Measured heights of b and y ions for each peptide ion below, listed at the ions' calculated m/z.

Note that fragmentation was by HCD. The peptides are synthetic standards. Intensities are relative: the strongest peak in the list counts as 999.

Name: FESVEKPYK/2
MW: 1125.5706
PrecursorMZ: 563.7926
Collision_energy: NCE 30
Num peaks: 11
147.113 401 y1
277.118 600 b2
364.150 144 b3
407.229 255 y3
425.737 122 y7++
490.258 159 y8++
664.366 171 y5
720.356 110 b6
850.467 999 y7
979.509 133 y8
980.472 125 b8

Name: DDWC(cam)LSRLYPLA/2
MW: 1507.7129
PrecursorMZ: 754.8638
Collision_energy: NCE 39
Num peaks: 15
203.139 338 y2
231.061 154 b2
300.192 999 y3
417.140 213 b3
463.255 92 y4
467.198 79 b7++
577.171 133 b4
690.255 42 b5
819.472 329 y7
932.556 329 y8
933.388 690 b7
1046.472 335 b8
1092.587 357 y9
1209.536 307 b9
1278.666 36 y10

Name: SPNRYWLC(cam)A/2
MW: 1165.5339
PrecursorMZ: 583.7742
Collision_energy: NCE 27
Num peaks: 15
185.092 13 b2
250.086 737 y2
363.170 113 y3
402.693 110 b6++
455.236 65 b4
459.235 170 b7++
539.250 135 b8++
540.258 63 y8++
549.249 17 y4
618.299 93 b5
804.379 385 b6
868.413 21 y6
917.463 999 b7
982.456 64 y7
1077.493 20 b8

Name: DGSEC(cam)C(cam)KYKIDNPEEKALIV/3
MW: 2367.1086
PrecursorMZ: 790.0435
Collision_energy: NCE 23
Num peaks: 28
118.086 270 y1
231.170 894 y2
260.088 114 b3
389.130 65 b4
415.292 40 y4
449.766 254 y8++
506.787 48 y9++
543.386 71 y5
549.161 108 b5
564.726 202 b9++
621.268 383 b10++
672.429 49 y6
678.782 887 b11++
735.803 622 b12++
766.422 74 y13++
837.287 81 b7
848.851 224 b14++
898.524 454 y8
910.485 76 y15++
913.372 386 b15++
977.419 393 b16++
990.500 131 y16++
1000.350 113 b8
1012.938 363 b17++
1069.480 999 b18++
1126.022 276 b19++
1127.048 155 y19++
1127.594 128 y10

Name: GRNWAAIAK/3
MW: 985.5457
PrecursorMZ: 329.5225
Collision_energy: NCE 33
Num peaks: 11
147.113 623 y1
166.121 14 y3++
214.130 254 b2
218.150 999 y2
328.173 419 b3
331.234 189 y3
402.271 391 y4
473.308 86 y5
514.252 243 b4
585.289 102 b5
656.326 40 b6

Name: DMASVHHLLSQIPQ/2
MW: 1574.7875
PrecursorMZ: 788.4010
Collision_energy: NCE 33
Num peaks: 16
147.076 261 y1
244.129 999 y2
247.075 17 b2
318.112 6 b3
357.213 19 y3
446.211 6 b8++
502.753 12 b9++
546.269 18 b10++
610.298 10 b11++
641.271 30 b6
778.330 41 b7
891.414 32 b8
1004.498 22 b9
1091.530 10 b10
1219.589 13 b11
1332.673 10 b12

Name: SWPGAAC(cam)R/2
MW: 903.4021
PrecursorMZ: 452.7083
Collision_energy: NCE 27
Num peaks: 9
175.119 12 y1
274.119 208 b2
316.153 999 y6++
335.150 5 y2
406.187 24 y3
409.192 2 y7++
477.224 52 y4
534.245 206 y5
631.298 805 y6

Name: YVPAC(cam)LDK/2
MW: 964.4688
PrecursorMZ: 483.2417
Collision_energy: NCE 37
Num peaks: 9
147.113 365 y1
262.140 382 y2
263.139 159 b2
352.176 447 y6++
375.224 294 y3
535.254 699 y4
606.292 757 y5
703.344 999 y6
704.344 171 b6

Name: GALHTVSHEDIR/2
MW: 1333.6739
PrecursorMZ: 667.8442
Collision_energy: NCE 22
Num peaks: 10
175.119 124 y1
288.203 999 y2
379.209 201 b4
480.257 152 b5
547.273 228 y9++
756.363 244 y6
803.416 308 b8
855.432 164 y7
956.480 228 y8
1047.485 771 b10

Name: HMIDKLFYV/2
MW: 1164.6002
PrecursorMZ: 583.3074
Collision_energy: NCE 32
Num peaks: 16
118.086 75 y1
269.107 999 b2
281.150 616 y2
369.702 101 b6++
382.191 203 b3
428.218 32 y3
443.236 215 b7++
497.218 267 b4
524.768 146 b8++
625.313 289 b5
669.397 43 y5
738.397 298 b6
784.424 77 y6
885.465 297 b7
897.508 181 y7
1028.548 115 y8

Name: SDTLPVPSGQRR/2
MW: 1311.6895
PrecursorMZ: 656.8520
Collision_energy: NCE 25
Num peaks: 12
175.119 57 y1
304.114 85 b3
350.696 38 y6++
417.198 23 b4
448.757 150 y8++
505.299 40 y9++
514.251 15 b5
555.823 999 y10++
613.319 23 b6
700.385 55 y6
896.506 104 y8
1138.585 20 b11

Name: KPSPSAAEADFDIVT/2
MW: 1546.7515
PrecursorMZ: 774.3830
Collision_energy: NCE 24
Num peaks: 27
120.066 24 y1
219.134 392 y2
226.155 31 b2
313.187 29 b3
332.218 18 y3
384.698 5 b8++
410.240 2 b4
420.217 7 b9++
447.245 10 y4
477.730 56 b10++
497.272 14 b5
551.264 47 b11++
568.309 37 b6
594.313 8 y5
608.778 999 b12++
639.346 61 b7
665.320 592 b13++
714.854 227 b14++
768.389 69 b8
780.377 3 y7
839.426 53 b9
954.453 71 b10
1101.521 42 b11
1216.548 462 b12
1235.579 2 y12
1329.632 392 b13
1428.701 8 b14

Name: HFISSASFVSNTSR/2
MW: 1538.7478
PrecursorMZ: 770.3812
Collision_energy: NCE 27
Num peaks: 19
175.119 73 y1
262.151 28 y2
285.135 999 b2
363.199 31 y3
398.219 250 b3
485.251 60 b4
564.274 83 y5
572.283 54 b5
643.320 68 b6
663.342 81 y6
730.352 37 b7
810.410 82 y7
877.420 42 b8
897.442 196 y8
968.480 168 y9
1055.512 192 y10
1142.544 731 y11
1255.628 992 y12
1402.696 324 y13

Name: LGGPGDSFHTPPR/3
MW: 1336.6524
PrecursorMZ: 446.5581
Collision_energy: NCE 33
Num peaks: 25
171.113 283 b2
175.119 162 y1
185.116 8 y3++
228.134 71 b3
235.640 5 y4++
272.172 88 y2
304.169 93 y5++
369.224 999 y3
377.703 22 y6++
421.219 107 y7++
470.272 459 y4
478.733 69 y8++
485.225 12 b10++
507.244 261 y9++
533.751 22 b11++
555.770 542 y10++
584.281 259 y11++
607.331 367 y5
612.791 388 y12++
754.399 137 y6
841.432 217 y7
956.458 82 y8
969.442 7 b10
1013.480 183 y9
1110.533 16 y10